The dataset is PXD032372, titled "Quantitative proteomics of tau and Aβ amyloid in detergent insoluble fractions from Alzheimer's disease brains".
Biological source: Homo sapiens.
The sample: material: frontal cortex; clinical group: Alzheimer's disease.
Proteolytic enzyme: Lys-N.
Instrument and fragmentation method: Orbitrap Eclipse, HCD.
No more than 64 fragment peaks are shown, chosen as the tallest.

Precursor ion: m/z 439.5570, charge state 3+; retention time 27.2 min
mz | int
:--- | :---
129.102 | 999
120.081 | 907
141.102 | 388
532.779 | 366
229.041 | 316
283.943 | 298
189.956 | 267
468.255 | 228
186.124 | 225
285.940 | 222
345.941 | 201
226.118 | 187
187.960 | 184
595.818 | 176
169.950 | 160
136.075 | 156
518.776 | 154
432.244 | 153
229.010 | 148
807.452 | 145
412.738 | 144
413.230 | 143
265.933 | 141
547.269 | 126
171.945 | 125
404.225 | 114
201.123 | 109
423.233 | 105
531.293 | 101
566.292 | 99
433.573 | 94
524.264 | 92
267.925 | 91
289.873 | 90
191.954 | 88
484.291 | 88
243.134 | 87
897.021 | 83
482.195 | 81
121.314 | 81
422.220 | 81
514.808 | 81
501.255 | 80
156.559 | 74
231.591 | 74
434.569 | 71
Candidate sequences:
1. KNIQVSHQEFS | fairly high
Monoisotopic mass: 1315.6521 Da; Precursor error: -2.2 ppm; Bonds covered: 4 of 10; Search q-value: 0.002; Species: Homo sapiens; Residues the ladder does not order: K1-Q4, V5-H7, F10-S11
Peak annotations: 484.291 -> b4, 807.452 -> b7, 404.225 -> b7(2+), 468.255 -> b8(2+), 532.779 -> b9(2+), 226.118 -> b2-NH3, 524.264 -> b9-NH3(2+), 120.081 -> F immonium